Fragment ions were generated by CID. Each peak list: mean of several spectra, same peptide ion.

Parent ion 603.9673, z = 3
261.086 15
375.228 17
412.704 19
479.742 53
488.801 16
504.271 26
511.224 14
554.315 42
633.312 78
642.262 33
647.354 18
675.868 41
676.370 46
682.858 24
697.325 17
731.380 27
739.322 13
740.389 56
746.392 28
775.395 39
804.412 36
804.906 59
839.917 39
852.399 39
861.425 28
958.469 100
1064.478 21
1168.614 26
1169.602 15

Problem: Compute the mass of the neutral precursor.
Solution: Multiplying (m/z − 1.00728) by 3 gives a neutral mass of 1808.880 Da.

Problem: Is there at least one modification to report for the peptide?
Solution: No reportable modification.

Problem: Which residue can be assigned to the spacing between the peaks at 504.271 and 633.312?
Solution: A gap of 129.041 fits glutamate (E), residue mass 129.043.

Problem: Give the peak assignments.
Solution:
| m/z | ion |
|---|---|
| 375.23 | y3 +SLR |
| 504.27 | y4 +E |
| 633.31 | y5 +E |
| 746.39 | y6 +I |
| 861.43 | y7 +D |
| 958.47 | y8 +P |
| 479.74 | y8(2+) |
| 1168.61 | y10 +PI |
| 775.40 | y13(2+) +MIH |
| 839.92 | y14(2+) +E |
| 261.09 | b2 +ME |
| 642.26 | b5 +MIH |
| 739.32 | b6 +P |
| 852.40 | b7 +I |
| 1064.48 | b9 +PD |
| 511.22 | int. EMIH |
| 1169.60 | y10+i |

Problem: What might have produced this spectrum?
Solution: MEMIHPIPDIEESLR
Confidence in the match: 99%

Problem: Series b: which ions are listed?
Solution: b2, b5, b6, b7 and b9.